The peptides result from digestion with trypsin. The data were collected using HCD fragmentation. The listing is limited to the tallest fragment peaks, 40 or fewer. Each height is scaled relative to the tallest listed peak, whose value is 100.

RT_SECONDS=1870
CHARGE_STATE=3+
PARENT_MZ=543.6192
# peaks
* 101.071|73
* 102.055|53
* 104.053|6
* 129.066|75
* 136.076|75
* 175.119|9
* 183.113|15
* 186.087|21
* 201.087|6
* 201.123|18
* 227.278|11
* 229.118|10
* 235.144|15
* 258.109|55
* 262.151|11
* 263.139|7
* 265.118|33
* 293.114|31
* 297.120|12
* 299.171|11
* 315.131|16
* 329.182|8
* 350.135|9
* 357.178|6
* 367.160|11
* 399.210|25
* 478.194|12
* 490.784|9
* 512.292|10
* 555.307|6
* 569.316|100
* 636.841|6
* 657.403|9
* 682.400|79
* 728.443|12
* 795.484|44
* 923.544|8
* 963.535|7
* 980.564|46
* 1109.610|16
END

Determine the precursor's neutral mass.
M = (m/z − 1.00728) × 3 = 1627.836 Da.

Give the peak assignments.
[(101.071, "a2"), (102.055, "Imm-E"), (129.066, "b2"), (136.076, "Imm-Y"), (175.119, "y1"), (186.087, "internal GQ"), (201.087, "internal AE"), (201.123, "internal EV-CO"), (229.118, "internal EV"), (235.144, "internal VY-CO"), (258.109, "b3"), (262.151, "y2"), (263.139, "internal VY"), (265.118, "internal YE-CO"), (293.114, "internal YE"), (297.120, "internal EGQ-H2O"), (299.171, "internal GQI"), (315.131, "internal EGQ"), (329.182, "a4"), (350.135, "internal YEG"), (357.178, "b4"), (399.210, "y3"), (478.194, "internal YEGQ"), (490.784, "y9^2"), (512.292, "y4"), (555.307, "y10^2"), (569.316, "y5"), (636.841, "y11^2"), (682.400, "y6"), (795.484, "y7"), (923.544, "y8"), (963.535, "y9-NH3"), (980.564, "y9"), (1109.610, "y10")]

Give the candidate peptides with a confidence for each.
GAEVYEGQIIGIHSR (confident, 99%)

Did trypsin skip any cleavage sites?
Zero.